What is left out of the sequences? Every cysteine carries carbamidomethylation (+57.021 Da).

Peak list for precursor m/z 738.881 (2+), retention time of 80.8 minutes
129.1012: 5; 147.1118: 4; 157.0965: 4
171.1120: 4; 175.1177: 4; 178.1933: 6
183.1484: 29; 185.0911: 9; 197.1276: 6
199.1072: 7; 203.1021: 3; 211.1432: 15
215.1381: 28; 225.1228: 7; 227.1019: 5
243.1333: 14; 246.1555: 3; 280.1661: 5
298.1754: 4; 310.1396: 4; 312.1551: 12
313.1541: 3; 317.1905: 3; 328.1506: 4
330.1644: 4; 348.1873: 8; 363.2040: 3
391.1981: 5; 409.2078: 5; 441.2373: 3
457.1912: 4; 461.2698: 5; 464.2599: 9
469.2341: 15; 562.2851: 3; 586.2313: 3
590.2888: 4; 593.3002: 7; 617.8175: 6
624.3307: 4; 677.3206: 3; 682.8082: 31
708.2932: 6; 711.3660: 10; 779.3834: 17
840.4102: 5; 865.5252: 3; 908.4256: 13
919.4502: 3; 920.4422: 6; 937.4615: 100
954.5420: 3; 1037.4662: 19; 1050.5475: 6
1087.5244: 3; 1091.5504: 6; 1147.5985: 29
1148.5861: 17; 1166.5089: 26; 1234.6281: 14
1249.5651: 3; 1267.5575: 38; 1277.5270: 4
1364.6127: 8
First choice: ELSPLPESYLSNK
Estimated confidence: 0.99
Modified residues: none
Chemical formula: C66H105N15O23
Monoisotopic mass: 1475.7508 Da
Bonds covered: 10 of 12
Source protein: Acyl-coenzyme A diphosphatase FITM2 (FITM2, Q8N6M3)
Position in protein: 40-52
Measured neutral mass: 1475.747 Da
Fragment assignments:
147.1118: y1
348.1873: y3
461.2698: y4
624.3307: y5
711.3660: y6
840.4102: y7
937.4615: y8
469.2341: y8^2
1050.5475: y9
1147.5985: y10
1234.6281: y11
617.8175: y11^2
243.1333: b2
330.1644: b3
129.1012: y1-18
919.4502: y8-18
920.4422: y8-17
225.1228: b2-18
312.1551: b3-18
409.2078: b4-18
215.1381: a2
157.0965: SP-28 internal
185.0911: SP internal
199.1072: PE-28 internal
227.1019: PE internal
280.1661: LSP-18 internal
298.1754: LSP internal
Probably mixed in: LPTEEEWEFAAR (2+), giving y1 175.1177, b2 211.1432, y2 246.1555, y3 317.1905, y4 464.2599, y5 593.3002, y6 779.3834, y7 908.4256, y8 1037.4662, y9 1166.5089, y10 1267.5575, y11 1364.6127

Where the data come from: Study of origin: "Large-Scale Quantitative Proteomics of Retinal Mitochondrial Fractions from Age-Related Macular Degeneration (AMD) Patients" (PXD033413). Species: Homo sapiens. Label-free quantitative proteomics of organelle (mitochondria)-enriched fractions of retinal pigment epithelium from human donor eyes, comparing donors without AMD (Minnesota Grading System stage 1) with donors with early AMD (stage 2). The aim is to find dysregulation of the RPE mitochondrial proteome during the transition from healthy aging to early AMD. Digestion protease: trypsin. Spectrometer: Orbitrap Fusion Lumos.